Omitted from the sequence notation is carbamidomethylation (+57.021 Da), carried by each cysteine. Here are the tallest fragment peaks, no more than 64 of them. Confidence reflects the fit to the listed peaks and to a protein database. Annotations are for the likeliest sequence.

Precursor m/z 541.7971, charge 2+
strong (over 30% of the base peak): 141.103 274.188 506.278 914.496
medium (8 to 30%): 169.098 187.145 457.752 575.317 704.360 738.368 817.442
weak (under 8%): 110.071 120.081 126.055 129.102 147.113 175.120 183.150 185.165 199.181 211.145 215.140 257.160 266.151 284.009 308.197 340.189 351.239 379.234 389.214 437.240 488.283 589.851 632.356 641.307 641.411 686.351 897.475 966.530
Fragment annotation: y1 +R at 175.120; y2 +V at 274.188; y3 +D at 389.214; y4 +V at 488.283; y5 +S at 575.317; y6 +E at 704.360; y7 +L at 817.442; y8 +P at 914.496; y8^2 at 457.752; y9^2 +P at 506.278; b2 +AP at 169.098; b3 +P at 266.151; b4 +L at 379.234; y2-NH3 at 257.160; y6-H2O at 686.351; y8-NH3 at 897.475; a2 at 141.103; a4 at 351.239; internal PL-CO at 183.150; internal PL at 211.145; internal PPL at 308.197; internal PLE at 340.189; internal PPLE at 437.240
Proposed peptides:
1. APPLESVDVR, confident, 99%
Mods: none
Molecular formula: C47H79N13O16
Calculated mass: 1081.5768 Da
Precursor mass error: +2.7 ppm
Cleavages seen: 9 of 9
From protein: Transcriptional enhancer factor TEF-4 (TEAD2, Q15562)
Position in protein: 263-272
Organism: Homo sapiens
Neutral mass: 1081.580 Da

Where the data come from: Species sampled: Homo sapiens. For these spectra the fragmentation method was HCD.